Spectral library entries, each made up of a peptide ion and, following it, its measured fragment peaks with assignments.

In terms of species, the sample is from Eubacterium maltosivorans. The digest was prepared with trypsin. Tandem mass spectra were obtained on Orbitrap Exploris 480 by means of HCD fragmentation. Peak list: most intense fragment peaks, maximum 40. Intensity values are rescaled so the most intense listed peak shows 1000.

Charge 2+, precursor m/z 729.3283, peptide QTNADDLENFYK
101.071;441 [a1]
120.081;337 [Imm-F]
129.102;364 [y1-H2O]
136.076;510 [Imm-Y]
140.071;307
147.113;395 [y1]
185.092;550
207.113;426
212.103;319 [b2-H2O]
230.112;246 [b2]
235.107;402
283.105;484
309.119;357
310.176;602 [y2]
327.131;536 [b3-NH3]
359.245;247
398.166;469 [b4-NH3]
425.949;266
472.325;352
571.288;297 [y4]
571.391;394
720.324;850 [prec-H2O(2+)]
720.828;911 [prec-H2O(2+) 13C]
726.021;268
784.502;605
813.414;617 [y6]
912.566;771
928.439;382 [y7]
929.436;611
1026.611;1000
1043.470;833 [y8]
1115.515;303
1154.668;260
1228.558;473 [y10]
1229.548;533
Match probability: 99%